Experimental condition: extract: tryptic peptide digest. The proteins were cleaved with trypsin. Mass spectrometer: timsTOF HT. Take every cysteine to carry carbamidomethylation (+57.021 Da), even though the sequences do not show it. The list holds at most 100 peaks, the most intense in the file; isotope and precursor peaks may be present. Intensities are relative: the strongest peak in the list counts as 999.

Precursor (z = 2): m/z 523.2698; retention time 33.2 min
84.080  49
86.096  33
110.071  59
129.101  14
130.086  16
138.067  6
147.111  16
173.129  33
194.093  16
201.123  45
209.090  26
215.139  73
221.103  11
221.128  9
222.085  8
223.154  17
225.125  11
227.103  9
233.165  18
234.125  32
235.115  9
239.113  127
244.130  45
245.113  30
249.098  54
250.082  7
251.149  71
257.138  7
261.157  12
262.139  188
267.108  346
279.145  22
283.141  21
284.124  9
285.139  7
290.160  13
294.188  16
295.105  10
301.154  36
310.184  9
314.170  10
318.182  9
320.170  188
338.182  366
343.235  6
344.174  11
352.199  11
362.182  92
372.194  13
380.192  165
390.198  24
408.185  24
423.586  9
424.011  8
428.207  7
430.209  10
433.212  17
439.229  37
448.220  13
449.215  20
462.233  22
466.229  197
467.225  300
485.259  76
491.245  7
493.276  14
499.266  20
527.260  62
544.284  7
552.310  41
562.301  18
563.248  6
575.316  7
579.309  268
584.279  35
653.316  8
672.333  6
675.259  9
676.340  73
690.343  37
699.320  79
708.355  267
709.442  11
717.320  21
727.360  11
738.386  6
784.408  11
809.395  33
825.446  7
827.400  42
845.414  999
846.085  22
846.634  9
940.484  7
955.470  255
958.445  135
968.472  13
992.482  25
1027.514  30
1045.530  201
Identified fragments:
* 147.11 = y1+
* 262.14 = y2+
* 466.23 = y4+
* 579.31 = y5+
* 290.16 = y5++
* 708.36 = y6+
* 845.41 = y7+
* 201.12 = b2+
* 338.18 = b3+
* 467.23 = b4+
* 129.10 = y1-H2O+
* 130.09 = y1-NH3+
* 244.13 = y2-H2O+
* 245.11 = y2-NH3+
* 448.22 = y4-H2O+
* 690.34 = y6-H2O+
* 827.40 = y7-H2O+
* 940.48 = y8-H2O+
* 320.17 = b3-H2O+
* 449.22 = b4-H2O+
* 562.30 = b5-H2O+
* 173.13 = a2+
* 310.18 = a3+
* 439.23 = a4+
* 1045.53 = p+
* 223.15 = internal LH-CO
* 233.17 = internal LF-CO
* 239.11 = internal HE-CO
* 249.10 = internal HE-H2O
* 251.15 = internal LH
* 261.16 = internal LF
* 267.11 = internal HE
* 318.18 = internal LFG
* 362.18 = internal LHE-H2O
* 380.19 = internal LHE
* 493.28 = internal LHEL
* 527.26 = internal HELF
* 84.08 = imm(K-NH3)
* 86.10 = imm(L/I)
* 110.07 = imm(H)
Possible identities:
- SLHELFGDK 99%
Modifications: none
Share of listed intensity explained: 75%
Organism: Felis catus
Observed mass: 1044.525 Da